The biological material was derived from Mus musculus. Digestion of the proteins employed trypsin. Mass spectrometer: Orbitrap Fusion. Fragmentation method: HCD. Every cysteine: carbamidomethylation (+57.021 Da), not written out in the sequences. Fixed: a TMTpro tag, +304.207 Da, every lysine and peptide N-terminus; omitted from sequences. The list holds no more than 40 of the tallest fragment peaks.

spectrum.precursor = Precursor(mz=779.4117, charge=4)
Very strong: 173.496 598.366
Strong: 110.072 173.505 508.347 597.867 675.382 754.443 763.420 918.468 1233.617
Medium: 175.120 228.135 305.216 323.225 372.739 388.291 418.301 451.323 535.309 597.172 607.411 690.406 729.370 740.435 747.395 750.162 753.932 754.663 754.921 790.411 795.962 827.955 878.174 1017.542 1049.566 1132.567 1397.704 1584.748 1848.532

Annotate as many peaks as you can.
- y1 +R, 175.120
- y6, 675.382
- y7 +D, 790.411
- y8 +Q, 918.468
- y9 +V, 1017.542
- y10 +D, 1132.567
- y11 +T, 1233.617
- b2 +TE, 535.309
- b4 +ID, 763.420
- b5++ +K, 598.366
- b7++ +PS, 690.406
- b8++ +Q, 754.443
- b9++ +M[Oxidation], 827.955
- b13++, 1049.566
- int(QV), 228.135
- whole tag, 305.216

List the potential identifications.
TEIDKPSQM[Oxidation]QVTDVQDNSISVR
Confidence: almost certain

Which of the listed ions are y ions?
y1, y6, y7, y8, y9, y10 and y11.

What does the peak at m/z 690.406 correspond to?
The annotation at m/z 690.406 is b7++, which stands for the first 7 residues (TEIDKPS), charge 2+.

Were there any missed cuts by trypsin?
No site was missed.